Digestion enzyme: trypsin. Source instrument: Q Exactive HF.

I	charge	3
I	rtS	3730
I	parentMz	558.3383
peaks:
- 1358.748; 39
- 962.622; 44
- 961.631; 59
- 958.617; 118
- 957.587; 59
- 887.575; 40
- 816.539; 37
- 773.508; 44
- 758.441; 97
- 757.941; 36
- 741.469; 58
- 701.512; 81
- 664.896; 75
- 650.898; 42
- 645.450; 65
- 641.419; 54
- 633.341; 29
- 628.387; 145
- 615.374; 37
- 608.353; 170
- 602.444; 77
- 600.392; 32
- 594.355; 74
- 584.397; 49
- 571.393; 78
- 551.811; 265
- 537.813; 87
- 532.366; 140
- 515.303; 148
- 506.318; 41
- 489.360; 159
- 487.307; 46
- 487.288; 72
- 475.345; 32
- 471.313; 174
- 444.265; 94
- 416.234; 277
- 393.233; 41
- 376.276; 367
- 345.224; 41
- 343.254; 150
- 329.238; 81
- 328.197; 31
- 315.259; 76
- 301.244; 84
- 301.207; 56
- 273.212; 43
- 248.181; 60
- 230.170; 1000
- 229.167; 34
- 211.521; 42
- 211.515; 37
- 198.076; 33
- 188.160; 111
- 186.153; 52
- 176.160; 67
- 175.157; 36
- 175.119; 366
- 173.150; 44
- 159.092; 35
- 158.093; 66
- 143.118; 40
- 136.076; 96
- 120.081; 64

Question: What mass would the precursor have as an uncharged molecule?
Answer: That works out to 1671.993 Da: (m/z − 1.00728) × 3.

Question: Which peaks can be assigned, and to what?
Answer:
y1 +R: 175.119
y3 +AV: 345.224
y5 +LI: 571.393
y9^2: 615.374
b1 +(+229.16)-V: 329.238
b2 +D: 444.265
b5^2 +N(+0.98)GK(+229.16): 487.288
b6^2 +E: 551.811
b7^2 +L: 608.353
b8^2 +I: 664.896
y1-NH3: 158.093
y3-NH3: 328.197
a1: 301.244
int K(+229.16)EL: 600.392
tag ion: 230.170

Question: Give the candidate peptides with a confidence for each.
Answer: (+229.16)-VDN(+0.98)GK(+229.16)ELIAVR
Probability correct: 0.95